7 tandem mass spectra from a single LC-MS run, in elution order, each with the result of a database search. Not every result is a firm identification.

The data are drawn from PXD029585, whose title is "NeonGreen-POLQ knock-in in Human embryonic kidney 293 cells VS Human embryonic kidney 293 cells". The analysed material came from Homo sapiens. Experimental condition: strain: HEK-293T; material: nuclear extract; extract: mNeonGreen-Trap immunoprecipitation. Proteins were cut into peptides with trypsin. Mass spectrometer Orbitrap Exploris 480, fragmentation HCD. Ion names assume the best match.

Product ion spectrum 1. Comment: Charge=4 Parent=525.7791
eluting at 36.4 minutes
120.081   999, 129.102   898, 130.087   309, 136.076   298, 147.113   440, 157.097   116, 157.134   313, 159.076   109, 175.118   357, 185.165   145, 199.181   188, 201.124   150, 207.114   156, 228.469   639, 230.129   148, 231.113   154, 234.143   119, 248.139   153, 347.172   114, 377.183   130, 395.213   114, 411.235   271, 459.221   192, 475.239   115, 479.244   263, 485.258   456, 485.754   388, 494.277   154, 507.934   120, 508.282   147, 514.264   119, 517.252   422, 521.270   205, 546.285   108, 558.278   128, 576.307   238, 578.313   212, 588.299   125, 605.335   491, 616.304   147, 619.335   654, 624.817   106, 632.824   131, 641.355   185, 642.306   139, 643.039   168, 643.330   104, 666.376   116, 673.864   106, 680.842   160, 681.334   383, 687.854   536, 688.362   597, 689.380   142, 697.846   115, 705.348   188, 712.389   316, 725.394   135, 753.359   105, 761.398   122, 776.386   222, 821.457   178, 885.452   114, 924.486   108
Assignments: 147.113 is y1+ +K | 234.143 is y2+ +S | 479.244 is y5+ +ASS | 578.313 is y6+ +V | 725.394 is y7+ +F | 521.270 is b8++ | 619.335 is b10++ +PV | 687.854 is b11++ +H | 761.398 is b12++ +F | 507.934 is b12+++ | 129.102 is y1-H2O+ | 130.087 is y1-NH3+ | 924.486 is b16-H2O++ | 120.081 is imm F | 688.362 is b11++ isotope
Interpretation: FHARPRFEPVHFVASSSK selected as M+1 (probable, 90%)
PTMs: none

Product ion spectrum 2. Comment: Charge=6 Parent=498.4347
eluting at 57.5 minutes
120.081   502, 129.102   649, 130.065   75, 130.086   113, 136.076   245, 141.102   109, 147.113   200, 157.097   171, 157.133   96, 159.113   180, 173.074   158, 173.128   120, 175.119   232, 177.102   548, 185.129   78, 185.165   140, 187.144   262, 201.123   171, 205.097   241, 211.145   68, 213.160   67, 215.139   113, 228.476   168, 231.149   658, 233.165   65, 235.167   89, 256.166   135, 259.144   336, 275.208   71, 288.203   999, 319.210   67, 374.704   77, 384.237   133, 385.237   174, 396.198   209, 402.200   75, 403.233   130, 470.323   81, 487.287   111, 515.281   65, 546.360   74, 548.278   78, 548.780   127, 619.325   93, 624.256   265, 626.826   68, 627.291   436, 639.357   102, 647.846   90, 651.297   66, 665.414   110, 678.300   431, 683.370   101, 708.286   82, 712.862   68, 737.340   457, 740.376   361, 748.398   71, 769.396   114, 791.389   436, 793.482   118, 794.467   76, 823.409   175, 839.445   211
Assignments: 147.113 is y1+ +K | 487.287 is y4+ +PKD | 712.862 is y12++ | 769.396 is y13++ +L | 185.129 is b2+ +LA | 129.102 is y1-H2O+ | 130.086 is y1-NH3+ | 157.133 is a2+
Interpretation: LADISLHDPVSISVLDKSHDQLNPKDK selected as M+1 (uncertain, 60%) / another sequence or form (uncertain, 40%)

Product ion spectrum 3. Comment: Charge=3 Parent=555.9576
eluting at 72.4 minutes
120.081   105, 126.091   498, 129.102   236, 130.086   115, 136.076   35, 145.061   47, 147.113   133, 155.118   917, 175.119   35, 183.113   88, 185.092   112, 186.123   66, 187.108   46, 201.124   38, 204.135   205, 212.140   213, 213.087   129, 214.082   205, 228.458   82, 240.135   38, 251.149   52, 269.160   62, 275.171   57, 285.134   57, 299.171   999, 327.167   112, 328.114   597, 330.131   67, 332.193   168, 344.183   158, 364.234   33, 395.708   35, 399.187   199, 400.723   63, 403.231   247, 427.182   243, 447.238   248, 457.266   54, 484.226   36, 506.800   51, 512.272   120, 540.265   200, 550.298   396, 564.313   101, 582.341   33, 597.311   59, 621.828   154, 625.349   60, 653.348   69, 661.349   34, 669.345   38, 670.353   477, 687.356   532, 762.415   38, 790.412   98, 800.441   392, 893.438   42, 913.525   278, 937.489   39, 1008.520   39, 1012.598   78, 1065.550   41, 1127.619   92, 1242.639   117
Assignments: no ion series assigned
Interpretation: unknown

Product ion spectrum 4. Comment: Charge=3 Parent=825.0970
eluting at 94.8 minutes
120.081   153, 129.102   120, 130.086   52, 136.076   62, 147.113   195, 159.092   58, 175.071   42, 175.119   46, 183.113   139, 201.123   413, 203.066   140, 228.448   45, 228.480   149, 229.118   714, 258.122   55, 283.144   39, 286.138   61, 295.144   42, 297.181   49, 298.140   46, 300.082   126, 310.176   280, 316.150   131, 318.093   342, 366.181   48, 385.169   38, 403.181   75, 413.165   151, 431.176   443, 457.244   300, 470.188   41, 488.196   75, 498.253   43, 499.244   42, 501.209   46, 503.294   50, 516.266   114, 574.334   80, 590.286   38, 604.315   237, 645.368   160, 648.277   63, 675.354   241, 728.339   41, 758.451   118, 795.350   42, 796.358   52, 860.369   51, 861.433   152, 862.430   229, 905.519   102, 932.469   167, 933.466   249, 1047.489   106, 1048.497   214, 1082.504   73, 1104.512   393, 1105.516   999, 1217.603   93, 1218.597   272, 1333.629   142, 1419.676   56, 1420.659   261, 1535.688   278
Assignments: 175.119 is y1+ +R | 503.294 is y4+ +TNI | 574.334 is y5+ +A | 645.368 is y6+ +A | 758.451 is y7+ +I | 905.519 is y8+ +F | 1082.504 is b10+ | 590.286 is b11++ +P | 728.339 is b13++ +FE | 120.081 is imm F
Interpretation: N(-17.03)GTLNIKQDDPFELFIAATNIR (outside chance, 15%) / NGTLN(-17.03)IKQDDPFELFIAATNIR (outside chance, 15%) / NGTLNIKQ(-17.03)DDPFELFIAATNIR (outside chance, 5%) / another sequence or form (favoured, 65%)

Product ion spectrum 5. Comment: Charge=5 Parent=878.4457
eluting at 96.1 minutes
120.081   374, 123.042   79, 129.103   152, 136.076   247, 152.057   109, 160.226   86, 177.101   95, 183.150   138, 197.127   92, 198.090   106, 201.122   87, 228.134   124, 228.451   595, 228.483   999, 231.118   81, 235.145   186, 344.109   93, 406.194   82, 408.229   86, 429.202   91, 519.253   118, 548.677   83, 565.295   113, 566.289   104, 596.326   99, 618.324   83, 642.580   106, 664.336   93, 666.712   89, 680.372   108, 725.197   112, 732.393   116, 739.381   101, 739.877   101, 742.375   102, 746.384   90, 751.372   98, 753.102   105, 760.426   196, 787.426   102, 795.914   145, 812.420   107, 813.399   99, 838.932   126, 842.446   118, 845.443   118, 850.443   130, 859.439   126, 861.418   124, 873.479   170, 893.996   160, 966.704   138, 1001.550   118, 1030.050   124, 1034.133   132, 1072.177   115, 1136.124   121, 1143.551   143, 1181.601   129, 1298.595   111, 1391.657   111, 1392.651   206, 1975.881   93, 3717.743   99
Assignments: 739.381 is y12++ | 795.914 is y13++ +L | 893.996 is y15++ +PV | 596.326 is y15+++ | 519.253 is b4+ | 618.324 is b5+ +V | 746.384 is b6+ +Q | 845.443 is b7+ +V | 1181.601 is b31+++ | 129.103 is y1-H2O+ | 235.145 is a2+ | 120.081 is imm F | 136.076 is imm Y | 739.877 is y12++ isotope
Interpretation: YVQQVQVSCFNELEVCIHPDGVIPVLTFLRDHTNAQFK selected as M+1 (uncertain, 55%) / another sequence or form (uncertain, 45%)

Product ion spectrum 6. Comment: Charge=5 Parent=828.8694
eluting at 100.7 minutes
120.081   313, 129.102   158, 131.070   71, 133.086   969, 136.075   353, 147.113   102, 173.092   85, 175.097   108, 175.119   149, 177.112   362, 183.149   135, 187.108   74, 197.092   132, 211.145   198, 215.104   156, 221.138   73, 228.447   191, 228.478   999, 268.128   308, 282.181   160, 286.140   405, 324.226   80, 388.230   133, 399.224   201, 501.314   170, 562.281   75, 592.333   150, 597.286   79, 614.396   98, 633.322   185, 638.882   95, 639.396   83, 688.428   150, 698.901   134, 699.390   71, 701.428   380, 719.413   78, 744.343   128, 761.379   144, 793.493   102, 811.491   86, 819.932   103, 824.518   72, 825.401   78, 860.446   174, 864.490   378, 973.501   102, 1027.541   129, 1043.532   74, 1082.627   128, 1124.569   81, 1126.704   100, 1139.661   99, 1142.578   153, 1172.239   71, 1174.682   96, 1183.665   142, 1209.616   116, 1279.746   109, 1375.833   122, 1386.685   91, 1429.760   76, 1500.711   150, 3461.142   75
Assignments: 147.113 is y1+ +K | 562.281 is y5+ | 633.322 is y6+ +A | 761.379 is y7+ +Q | 860.446 is y8+ +V | 1183.665 is y11+ +PII | 592.333 is y11++ | 1082.627 is y21++ | 1174.682 is y23++ +AI | 1279.746 is y25++ +PL | 719.413 is b7+ | 1209.616 is b11+ | 129.102 is y1-H2O+ | 744.343 is y7-NH3+ | 282.181 is internal-PLA | 324.226 is internal-PII | 120.081 is imm F | 136.075 is imm Y
Interpretation: SKGIAYVEFVDVSSVPLAIGLTGQRVLGVPIIVQASQAEK selected as M+1 (probable, 90%)
PTMs: none

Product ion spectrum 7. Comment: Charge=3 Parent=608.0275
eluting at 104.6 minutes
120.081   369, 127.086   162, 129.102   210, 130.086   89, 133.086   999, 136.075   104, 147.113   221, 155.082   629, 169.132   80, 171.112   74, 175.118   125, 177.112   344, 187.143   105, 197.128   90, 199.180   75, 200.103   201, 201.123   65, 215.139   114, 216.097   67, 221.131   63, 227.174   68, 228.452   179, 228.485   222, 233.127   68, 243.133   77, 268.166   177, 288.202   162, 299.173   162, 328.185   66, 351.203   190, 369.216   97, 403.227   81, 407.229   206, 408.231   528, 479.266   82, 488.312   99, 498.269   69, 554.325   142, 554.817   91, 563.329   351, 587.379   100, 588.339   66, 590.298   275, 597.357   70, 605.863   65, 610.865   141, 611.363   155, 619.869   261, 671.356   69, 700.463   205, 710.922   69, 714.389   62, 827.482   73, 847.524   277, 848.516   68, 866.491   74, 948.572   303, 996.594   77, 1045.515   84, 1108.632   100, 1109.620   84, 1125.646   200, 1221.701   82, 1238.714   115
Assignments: 200.103 is b2+ +QA | 299.173 is b3+ +V | 996.594 is b9+ | 1125.646 is b10+ +E | 563.329 is b10++ | 1238.714 is b11+ +I | 619.869 is b11++ | 710.922 is b13++ +IS(-18.01) | 866.491 is b8-NH3+ | 1108.632 is b10-NH3+ | 554.325 is b10-H2O++ | 554.817 is b10-NH3++ | 1221.701 is b11-NH3+ | 610.865 is b11-H2O++ | 611.363 is b11-NH3++
Interpretation: QAVITKELIEIIS(-18.01)GAAAL (uncertain, 40%) / another sequence or form (uncertain, 60%)